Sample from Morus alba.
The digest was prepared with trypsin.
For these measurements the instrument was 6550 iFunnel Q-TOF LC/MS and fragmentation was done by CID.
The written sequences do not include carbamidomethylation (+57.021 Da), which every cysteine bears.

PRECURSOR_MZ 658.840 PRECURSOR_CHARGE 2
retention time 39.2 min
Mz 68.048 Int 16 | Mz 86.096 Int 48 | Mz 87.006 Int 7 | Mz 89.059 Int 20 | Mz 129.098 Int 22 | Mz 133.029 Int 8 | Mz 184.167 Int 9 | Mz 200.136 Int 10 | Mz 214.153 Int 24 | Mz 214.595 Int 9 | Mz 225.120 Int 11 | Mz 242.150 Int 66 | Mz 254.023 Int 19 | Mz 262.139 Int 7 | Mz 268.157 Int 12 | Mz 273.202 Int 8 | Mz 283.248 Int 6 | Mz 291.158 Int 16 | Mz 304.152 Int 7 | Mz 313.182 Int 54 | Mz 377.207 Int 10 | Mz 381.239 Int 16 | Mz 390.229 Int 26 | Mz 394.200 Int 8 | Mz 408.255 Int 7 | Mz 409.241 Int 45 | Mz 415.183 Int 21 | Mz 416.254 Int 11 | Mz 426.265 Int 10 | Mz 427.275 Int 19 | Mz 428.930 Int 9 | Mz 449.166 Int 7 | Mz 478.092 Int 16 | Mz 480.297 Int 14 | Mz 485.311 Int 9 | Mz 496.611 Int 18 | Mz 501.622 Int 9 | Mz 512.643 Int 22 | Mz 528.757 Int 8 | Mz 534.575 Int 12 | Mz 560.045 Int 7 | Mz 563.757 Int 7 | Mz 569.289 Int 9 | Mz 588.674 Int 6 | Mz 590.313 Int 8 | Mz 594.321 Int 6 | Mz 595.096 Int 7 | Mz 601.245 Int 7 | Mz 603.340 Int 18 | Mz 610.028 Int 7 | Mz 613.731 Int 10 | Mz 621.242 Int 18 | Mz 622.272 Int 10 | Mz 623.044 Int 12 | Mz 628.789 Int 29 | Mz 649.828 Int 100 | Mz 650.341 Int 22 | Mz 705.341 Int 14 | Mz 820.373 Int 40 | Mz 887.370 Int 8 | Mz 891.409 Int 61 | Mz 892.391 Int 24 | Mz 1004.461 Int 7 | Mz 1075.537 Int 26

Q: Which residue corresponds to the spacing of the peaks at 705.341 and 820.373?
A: Delta = 115.032; match: aspartate (D) (residue mass 115.027).

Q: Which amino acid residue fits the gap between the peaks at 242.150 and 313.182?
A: The gap is 71.032, which matches alanine (A), residue mass 71.037.

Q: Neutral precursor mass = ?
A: Evaluating 2 × (m/z − 1.00728) gives 1315.665 Da.

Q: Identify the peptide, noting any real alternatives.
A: QLALADDAEVSGK
Probability: 99%

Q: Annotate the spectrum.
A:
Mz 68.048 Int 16 none | Mz 86.096 Int 48 imm(L/I) | Mz 87.006 Int 7 none | Mz 89.059 Int 20 none | Mz 129.098 Int 22 none | Mz 133.029 Int 8 none | Mz 184.167 Int 9 none | Mz 200.136 Int 10 none | Mz 214.153 Int 24 a2 | Mz 214.595 Int 9 none | Mz 225.120 Int 11 b2-NH3 | Mz 242.150 Int 66 b2 | Mz 254.023 Int 19 none | Mz 262.139 Int 7 none | Mz 268.157 Int 12 none | Mz 273.202 Int 8 none | Mz 283.248 Int 6 none | Mz 291.158 Int 16 none | Mz 304.152 Int 7 none | Mz 313.182 Int 54 b3 | Mz 377.207 Int 10 none | Mz 381.239 Int 16 none | Mz 390.229 Int 26 y4 | Mz 394.200 Int 8 none | Mz 408.255 Int 7 b4-H2O | Mz 409.241 Int 45 b4-NH3 | Mz 415.183 Int 21 internal LADD | Mz 416.254 Int 11 none | Mz 426.265 Int 10 b4 | Mz 427.275 Int 19 none | Mz 428.930 Int 9 none | Mz 449.166 Int 7 none | Mz 478.092 Int 16 none | Mz 480.297 Int 14 none | Mz 485.311 Int 9 none | Mz 496.611 Int 18 none | Mz 501.622 Int 9 none | Mz 512.643 Int 22 none | Mz 528.757 Int 8 none | Mz 534.575 Int 12 none | Mz 560.045 Int 7 none | Mz 563.757 Int 7 none | Mz 569.289 Int 9 none | Mz 588.674 Int 6 none | Mz 590.313 Int 8 y6 | Mz 594.321 Int 6 b6-H2O | Mz 595.096 Int 7 none | Mz 601.245 Int 7 none | Mz 603.340 Int 18 none | Mz 610.028 Int 7 none | Mz 613.731 Int 10 none | Mz 621.242 Int 18 none | Mz 622.272 Int 10 none | Mz 623.044 Int 12 none | Mz 628.789 Int 29 none | Mz 649.828 Int 100 precursor-H2O^2 | Mz 650.341 Int 22 none | Mz 705.341 Int 14 y7 | Mz 820.373 Int 40 y8 | Mz 887.370 Int 8 none | Mz 891.409 Int 61 y9 | Mz 892.391 Int 24 none | Mz 1004.461 Int 7 none | Mz 1075.537 Int 26 y11

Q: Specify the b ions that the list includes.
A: b2, b3 and b4.

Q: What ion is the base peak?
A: The peak at m/z 649.828 is assigned to precursor-H2O^2, which represents the whole peptide after loss of water.